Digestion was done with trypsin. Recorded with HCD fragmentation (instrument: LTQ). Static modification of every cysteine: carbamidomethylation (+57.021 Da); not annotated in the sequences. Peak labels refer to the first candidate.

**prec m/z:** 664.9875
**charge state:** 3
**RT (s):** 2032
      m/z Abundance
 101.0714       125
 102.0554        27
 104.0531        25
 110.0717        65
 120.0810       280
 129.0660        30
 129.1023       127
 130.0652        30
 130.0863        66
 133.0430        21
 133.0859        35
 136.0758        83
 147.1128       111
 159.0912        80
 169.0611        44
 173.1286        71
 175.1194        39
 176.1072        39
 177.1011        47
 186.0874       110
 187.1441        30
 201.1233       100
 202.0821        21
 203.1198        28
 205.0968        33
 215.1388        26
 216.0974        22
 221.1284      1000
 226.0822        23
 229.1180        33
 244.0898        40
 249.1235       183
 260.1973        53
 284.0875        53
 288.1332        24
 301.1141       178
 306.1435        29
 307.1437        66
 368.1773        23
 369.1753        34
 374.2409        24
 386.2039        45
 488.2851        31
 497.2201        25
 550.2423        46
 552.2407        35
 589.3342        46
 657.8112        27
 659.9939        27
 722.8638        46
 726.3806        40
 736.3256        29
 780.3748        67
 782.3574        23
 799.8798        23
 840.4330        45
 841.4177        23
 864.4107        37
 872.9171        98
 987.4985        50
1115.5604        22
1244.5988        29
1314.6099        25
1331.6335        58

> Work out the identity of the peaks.
Q immonium (101.07); E immonium (102.06); H immonium (110.07); F immonium (120.08); y1-H2O (129.10); y1-NH3 (130.09); y1 (147.11); IS-CO internal (173.13); FG-CO internal (177.10); GQ internal (186.09); IS internal (201.12); FG internal (205.10); TN internal (216.10); a2 (221.13); DI internal (229.12); b2 (249.12); y2 (260.20); b3-H2O (288.13); GQD internal (301.11); b3 (306.14); y3 (374.24); y4 (488.29); y5 (589.33); y11-NH3++ (657.81); y12++ (722.86); y13++ (780.37); y7 (840.43); y15-NH3++ (864.41); y15++ (872.92); y8 (987.50); y9 (1115.56); y10 (1244.60); y11-NH3 (1314.61); y11 (1331.63)

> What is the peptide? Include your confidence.
1) TFGQDISEQFNHTNNLK, 0.99

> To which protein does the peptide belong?
Serine/threonine-protein phosphatase PP2A-3 catalytic subunit (PP2A3, Q07100), residues 223 to 239; it is shared, with other genes numbering 3.

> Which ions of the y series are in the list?
y1, y2, y3, y4, y5, y7, y8, y9, y10, y11, y12, y13 and y15.

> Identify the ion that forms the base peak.
The ion at m/z 221.1284 is a2, corresponding to the first 2 residues (TF), charge 1+, minus CO.

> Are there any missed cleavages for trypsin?
No, none.